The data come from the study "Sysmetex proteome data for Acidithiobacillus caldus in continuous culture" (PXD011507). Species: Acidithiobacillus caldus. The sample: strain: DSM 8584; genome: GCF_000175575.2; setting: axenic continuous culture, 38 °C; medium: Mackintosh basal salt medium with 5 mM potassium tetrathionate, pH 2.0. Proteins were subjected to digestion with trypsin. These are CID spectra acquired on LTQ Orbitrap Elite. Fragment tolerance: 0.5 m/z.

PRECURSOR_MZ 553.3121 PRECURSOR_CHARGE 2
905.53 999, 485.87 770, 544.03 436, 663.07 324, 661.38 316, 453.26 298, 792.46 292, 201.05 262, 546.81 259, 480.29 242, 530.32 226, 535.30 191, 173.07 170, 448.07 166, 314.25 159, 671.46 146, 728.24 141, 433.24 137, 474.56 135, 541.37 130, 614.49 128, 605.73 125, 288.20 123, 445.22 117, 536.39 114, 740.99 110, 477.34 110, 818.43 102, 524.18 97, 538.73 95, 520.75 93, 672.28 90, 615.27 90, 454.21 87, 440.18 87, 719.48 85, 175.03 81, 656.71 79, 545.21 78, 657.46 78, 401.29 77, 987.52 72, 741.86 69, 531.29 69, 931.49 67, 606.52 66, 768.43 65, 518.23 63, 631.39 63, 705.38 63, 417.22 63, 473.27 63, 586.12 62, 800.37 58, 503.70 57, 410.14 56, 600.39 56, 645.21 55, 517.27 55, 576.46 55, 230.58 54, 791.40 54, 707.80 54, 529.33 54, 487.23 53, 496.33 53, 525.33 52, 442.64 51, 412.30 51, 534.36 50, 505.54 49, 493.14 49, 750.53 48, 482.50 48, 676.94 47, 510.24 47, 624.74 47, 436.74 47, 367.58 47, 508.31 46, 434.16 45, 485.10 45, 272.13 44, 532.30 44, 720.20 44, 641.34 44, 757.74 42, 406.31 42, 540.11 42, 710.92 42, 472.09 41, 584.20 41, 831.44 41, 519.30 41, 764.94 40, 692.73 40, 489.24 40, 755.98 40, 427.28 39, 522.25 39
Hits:
#1 TVLMMELIR (99%)
Elemental formula: C48H88N12O13S2; Theoretical neutral mass: 1104.6035 Da; Organism: Acidithiobacillus caldus; Stretches of unproven order: T1-V2
Peak labels:
m/z 173.07: a2
m/z 175.03: y1
m/z 201.05: b2
m/z 288.20: y2
m/z 314.25: b3
m/z 401.29: y3
m/z 427.28: b4-H2O
m/z 445.22: b4
m/z 453.26: y7++
m/z 530.32: y4
m/z 531.29: y4 iso1
m/z 544.03: parent-H2O++
m/z 661.38: y5
m/z 705.38: b6
m/z 792.46: y6
m/z 800.37: b7-H2O
m/z 818.43: b7
m/z 905.53: y7
m/z 931.49: b8
m/z 987.52: y8-NH3